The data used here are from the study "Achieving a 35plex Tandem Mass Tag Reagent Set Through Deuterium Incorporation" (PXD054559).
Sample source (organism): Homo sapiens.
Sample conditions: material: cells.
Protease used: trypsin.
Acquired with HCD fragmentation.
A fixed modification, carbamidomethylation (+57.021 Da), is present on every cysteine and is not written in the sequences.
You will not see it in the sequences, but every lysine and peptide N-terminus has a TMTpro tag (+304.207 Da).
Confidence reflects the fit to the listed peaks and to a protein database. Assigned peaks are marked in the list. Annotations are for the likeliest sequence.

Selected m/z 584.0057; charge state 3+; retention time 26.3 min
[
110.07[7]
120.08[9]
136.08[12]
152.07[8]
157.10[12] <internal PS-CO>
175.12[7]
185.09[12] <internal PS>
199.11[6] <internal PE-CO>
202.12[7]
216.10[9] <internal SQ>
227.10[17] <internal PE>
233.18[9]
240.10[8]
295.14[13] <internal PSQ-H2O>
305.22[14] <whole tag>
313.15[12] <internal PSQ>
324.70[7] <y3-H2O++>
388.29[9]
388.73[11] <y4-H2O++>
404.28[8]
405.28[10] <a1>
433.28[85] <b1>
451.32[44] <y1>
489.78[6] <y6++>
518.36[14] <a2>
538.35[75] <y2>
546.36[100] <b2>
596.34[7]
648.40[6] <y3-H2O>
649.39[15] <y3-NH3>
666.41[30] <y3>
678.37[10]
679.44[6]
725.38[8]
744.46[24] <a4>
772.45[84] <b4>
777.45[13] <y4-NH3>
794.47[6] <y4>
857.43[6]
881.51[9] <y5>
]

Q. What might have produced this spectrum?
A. QLPEPSQQSK (prob. 0.99)

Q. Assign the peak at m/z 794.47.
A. m/z 794.47 is identified as y4, representing the last 4 residues (QQSK), charge 1+.

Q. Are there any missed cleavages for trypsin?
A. Count: 0.